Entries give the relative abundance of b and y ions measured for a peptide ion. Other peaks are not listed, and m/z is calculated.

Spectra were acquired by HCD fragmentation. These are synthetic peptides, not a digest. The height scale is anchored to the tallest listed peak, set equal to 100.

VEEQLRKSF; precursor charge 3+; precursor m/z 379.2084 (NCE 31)
[166.086 69.0] (y1)
[229.118 14.0] (b2)
[253.118 49.0] (y2)
[381.213 53.0] (y3)
[389.732 10.0] (y6^2)
[454.253 24.0] (y7^2)
[518.775 37.0] (y8^2)
[537.314 45.0] (y4)
[650.398 98.0] (y5)
[778.457 100.0] (y6)
[907.500 16.0] (y7)

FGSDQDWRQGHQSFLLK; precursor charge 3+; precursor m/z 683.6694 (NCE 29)
[147.113 53.5] (y1)
[187.144 37.2] (y3^2)
[205.097 41.9] (b2)
[260.197 20.9] (y2)
[292.129 9.3] (b3)
[373.281 9.3] (y3)
[407.156 11.6] (b4)
[436.753 7.0] (y7^2)
[520.349 4.7] (y4)
[650.242 7.0] (b6)
[657.784 7.0] (b11^2)
[700.383 55.8] (y11^2)
[721.813 9.3] (b12^2)
[735.440 11.6] (y6)
[757.897 23.3] (y12^2)
[765.329 18.6] (b13^2)
[821.926 32.6] (y13^2)
[838.864 16.3] (b14^2)
[879.440 32.6] (y14^2)
[895.406 27.9] (b15^2)
[922.956 55.8] (y15^2)
[951.466 97.7] (y16^2)
[951.948 100.0] (b16^2)
[1177.502 4.7] (b10)

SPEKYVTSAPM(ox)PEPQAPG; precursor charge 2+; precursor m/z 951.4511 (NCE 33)
[173.092 100.0] (y2)
[185.092 10.0] (b2)
[244.129 38.0] (y3)
[314.135 16.0] (b3)
[442.230 20.0] (b4)
[469.241 56.0] (y5)
[604.287 3.0] (b11^2)
[605.293 29.0] (b5)
[695.336 14.0] (y7)
[704.361 35.0] (b6)
[805.409 17.0] (b7)
[892.441 13.0] (b8)
[939.424 9.0] (y9)
[963.478 41.0] (b9)
[1060.531 4.0] (b10)
[1207.566 15.0] (b11)
[1433.662 10.0] (b13)

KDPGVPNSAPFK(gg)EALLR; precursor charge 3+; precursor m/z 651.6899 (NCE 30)
[175.119 9.0] (y1)
[244.129 18.0] (b2)
[288.203 4.0] (y2)
[341.182 6.0] (b3)
[354.687 2.0] (b7^2)
[398.203 10.0] (b4)
[401.287 4.0] (y3)
[422.256 5.0] (y6^2)
[472.324 10.0] (y4)
[495.790 5.0] (y7^2)
[497.272 44.0] (b5)
[544.317 100.0] (y8^2)
[579.835 7.0] (y9^2)
[601.367 22.0] (y5)
[676.852 2.0] (b12^2)
[708.367 9.0] (b7)
[728.899 46.0] (y12^2)
[795.400 14.0] (b8)
[843.505 16.0] (y6)
[855.470 25.0] (y15^2)
[866.437 27.0] (b9)
[912.984 2.0] (y16^2)
[990.573 12.0] (y7)
[1087.626 73.0] (y8)
[1110.558 3.0] (b11)
[1158.663 5.0] (y9)
[1245.695 3.0] (y10)
[1359.738 1.0] (y11)
[1456.791 6.0] (y12)